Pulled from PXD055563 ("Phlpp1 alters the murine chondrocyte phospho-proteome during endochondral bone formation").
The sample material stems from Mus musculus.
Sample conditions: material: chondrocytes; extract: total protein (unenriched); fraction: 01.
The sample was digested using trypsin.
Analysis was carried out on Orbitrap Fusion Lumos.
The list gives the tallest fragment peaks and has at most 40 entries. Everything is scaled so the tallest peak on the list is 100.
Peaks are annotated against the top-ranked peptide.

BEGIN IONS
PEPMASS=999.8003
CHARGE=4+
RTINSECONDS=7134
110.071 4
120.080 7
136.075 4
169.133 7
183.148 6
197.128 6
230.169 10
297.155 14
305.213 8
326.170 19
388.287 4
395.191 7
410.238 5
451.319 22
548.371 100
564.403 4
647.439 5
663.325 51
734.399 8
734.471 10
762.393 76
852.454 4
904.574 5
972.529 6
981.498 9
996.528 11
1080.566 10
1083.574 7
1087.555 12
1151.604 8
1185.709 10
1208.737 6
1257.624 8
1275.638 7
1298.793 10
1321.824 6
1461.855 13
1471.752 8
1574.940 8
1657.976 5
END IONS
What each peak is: 548.371: y2 | 762.393: b5 | 663.325: b4 | 451.319: y1 | 326.170: internal PLD | 297.155: internal PAQ | 1087.555: b8 | 734.471: y4 | 305.213: whole tag | 1257.624: b10-H2O | 734.399: a5 | 1471.752: b12 | 169.133: internal VP-CO | 1275.638: b10 | 972.529: b7 | 197.128: internal VP | 410.238: internal PAQL | 904.574: y6 | 647.439: y3
Proposed peptides:
1. [TMTpro]-GGEDVPLDSTPVPAQLSQNLEVAAATQVAVSVPK[TMTpro] 90%
Formula: C163[13C]14H293N41[15N]4O58 | Calculated monoisotopic mass: 3995.1712 Da | Mass error: +0.2 ppm | Share of listed intensity explained: 71% | Backbone bonds with an ion: 11 of 33 | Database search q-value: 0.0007 | Protein: Eukaryotic translation initiation factor 4 gamma 1 (Eif4g1, Q6NZJ6) | Species: Mus musculus | Neutral mass: 3995.172 Da